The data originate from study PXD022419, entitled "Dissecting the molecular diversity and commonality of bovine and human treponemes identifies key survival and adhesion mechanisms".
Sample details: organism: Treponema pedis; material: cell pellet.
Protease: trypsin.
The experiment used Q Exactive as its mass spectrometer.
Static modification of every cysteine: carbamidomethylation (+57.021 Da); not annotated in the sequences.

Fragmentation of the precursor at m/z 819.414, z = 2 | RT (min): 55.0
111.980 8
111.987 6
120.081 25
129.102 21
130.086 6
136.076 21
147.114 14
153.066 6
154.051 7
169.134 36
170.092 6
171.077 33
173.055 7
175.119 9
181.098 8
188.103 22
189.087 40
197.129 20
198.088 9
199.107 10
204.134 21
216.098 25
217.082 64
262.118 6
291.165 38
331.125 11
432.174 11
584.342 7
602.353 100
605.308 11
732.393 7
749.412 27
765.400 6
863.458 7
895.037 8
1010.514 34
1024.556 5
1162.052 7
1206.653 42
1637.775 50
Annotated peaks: y1 = 147.11, y2 = 204.13, y3 = 291.17, y6 = 602.35, y7 = 749.41, y8 = 863.46, y9 = 1010.51, y11 = 1206.65, b2 = 217.08, b3 = 331.13, b4 = 432.17, y1-H2O = 129.10, y1-NH3 = 130.09, y6-H2O = 584.34, y7-NH3 = 732.39, a2 = 189.09, internal-PV-CO = 169.13, internal-TP-H2O = 181.10, internal-NT-CO = 188.10, internal-PV = 197.13, internal-NT-H2O = 198.09, internal-TP = 199.11, internal-NT = 216.10, internal-FN = 262.12, internal-PVFNF = 605.31, imm F = 120.08
Top hit: SENTPVFNFPTISGK (99%)
Modified residues: none
Molecular formula: C74H112N18O24
Intensity explained: 78%
Bond coverage: 10 of 14
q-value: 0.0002
Residues whose order the peaks leave open: S1-E2, P5-V6, P10-I12